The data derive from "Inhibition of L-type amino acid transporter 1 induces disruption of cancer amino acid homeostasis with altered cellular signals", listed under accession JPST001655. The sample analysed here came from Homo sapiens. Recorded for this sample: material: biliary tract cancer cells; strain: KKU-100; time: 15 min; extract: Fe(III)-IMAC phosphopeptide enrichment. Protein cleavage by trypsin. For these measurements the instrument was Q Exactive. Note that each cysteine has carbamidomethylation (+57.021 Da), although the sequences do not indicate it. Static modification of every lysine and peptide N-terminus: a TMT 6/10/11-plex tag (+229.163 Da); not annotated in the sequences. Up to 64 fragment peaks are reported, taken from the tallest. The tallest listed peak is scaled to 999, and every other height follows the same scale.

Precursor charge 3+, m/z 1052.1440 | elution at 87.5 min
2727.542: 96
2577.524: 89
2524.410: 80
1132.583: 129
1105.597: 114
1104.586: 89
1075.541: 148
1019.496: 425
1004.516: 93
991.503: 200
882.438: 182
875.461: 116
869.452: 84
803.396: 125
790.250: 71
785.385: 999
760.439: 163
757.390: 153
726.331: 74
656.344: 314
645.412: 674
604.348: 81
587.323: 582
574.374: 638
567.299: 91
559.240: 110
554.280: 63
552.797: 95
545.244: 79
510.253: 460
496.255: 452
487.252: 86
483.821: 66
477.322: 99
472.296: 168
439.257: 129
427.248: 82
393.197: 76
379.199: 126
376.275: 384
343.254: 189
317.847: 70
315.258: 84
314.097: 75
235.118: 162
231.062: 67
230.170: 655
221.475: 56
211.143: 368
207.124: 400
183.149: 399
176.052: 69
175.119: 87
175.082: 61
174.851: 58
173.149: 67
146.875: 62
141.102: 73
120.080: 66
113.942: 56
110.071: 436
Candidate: IEDS[Phospho]EPHIPLIDDT[Phospho]DAEDDAPTK
Reliability: 0.99
Molecular formula: C123[13C]8H208N28[15N]2O55P2 | Calculated monoisotopic mass: 3153.4086 Da | Bond coverage: 12 of 22 | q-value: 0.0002 | Protein: Plasma membrane calcium-transporting ATPase 1 (ATP2B1, P20020) | Species: Homo sapiens | Stretches of unproven order: S4-H7, I8-D15
Fragment ions:
y1: 376.28
y2: 477.32
y3: 574.37
y4: 645.41
y5: 760.44
y6: 875.46
y7: 1004.52
y8: 1075.54
b1: 343.25
b2: 472.30
b3: 587.32
b7++: 559.24
b4-H3PO4: 656.34
b5-H3PO4: 785.39
b6-H3PO4: 882.44
b7-H3PO4++: 510.25
b8-H3PO4: 1132.58
a1: 315.26
internal-IP-CO: 183.15
internal-PH-CO: 207.12
internal-IP: 211.14
internal-DD: 231.06
internal-PH: 235.12
internal-PLID: 439.26
internal-PLIDD: 554.28
Imm-H: 110.07
intact tag: 230.17